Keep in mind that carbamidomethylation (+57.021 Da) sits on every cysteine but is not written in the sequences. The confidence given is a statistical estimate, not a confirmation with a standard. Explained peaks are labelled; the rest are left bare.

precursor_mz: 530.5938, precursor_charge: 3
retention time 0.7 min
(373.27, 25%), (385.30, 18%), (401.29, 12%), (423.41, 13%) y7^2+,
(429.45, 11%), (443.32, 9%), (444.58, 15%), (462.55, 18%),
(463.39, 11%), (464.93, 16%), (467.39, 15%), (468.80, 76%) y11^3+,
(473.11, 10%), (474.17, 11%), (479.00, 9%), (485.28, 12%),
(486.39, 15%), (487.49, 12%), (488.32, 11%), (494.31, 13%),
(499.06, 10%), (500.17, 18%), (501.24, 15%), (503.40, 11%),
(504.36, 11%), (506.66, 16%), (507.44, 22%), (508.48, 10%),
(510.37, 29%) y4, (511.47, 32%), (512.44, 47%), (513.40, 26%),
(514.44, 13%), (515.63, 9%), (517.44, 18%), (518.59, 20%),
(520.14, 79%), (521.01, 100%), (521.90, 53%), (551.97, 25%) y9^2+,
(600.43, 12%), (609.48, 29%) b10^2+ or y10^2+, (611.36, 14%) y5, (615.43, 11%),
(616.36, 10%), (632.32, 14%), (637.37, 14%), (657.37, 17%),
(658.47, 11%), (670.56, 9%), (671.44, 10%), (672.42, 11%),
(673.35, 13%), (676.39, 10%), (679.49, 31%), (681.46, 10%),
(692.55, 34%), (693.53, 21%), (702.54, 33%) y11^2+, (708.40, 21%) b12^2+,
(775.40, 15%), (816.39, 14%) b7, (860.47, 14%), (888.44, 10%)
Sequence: ADWDKEAYTHVVR
Match confidence: 99%
Formula: C71H104N20O22; Monoisotopic mass: 1588.7634 Da; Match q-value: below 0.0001; Neutral mass: 1588.760 Da

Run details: Protease: trypsin. The instrument in this experiment was LTQ Orbitrap Velos. Fragments were measured at unit resolution, so match them within 0.5 m/z.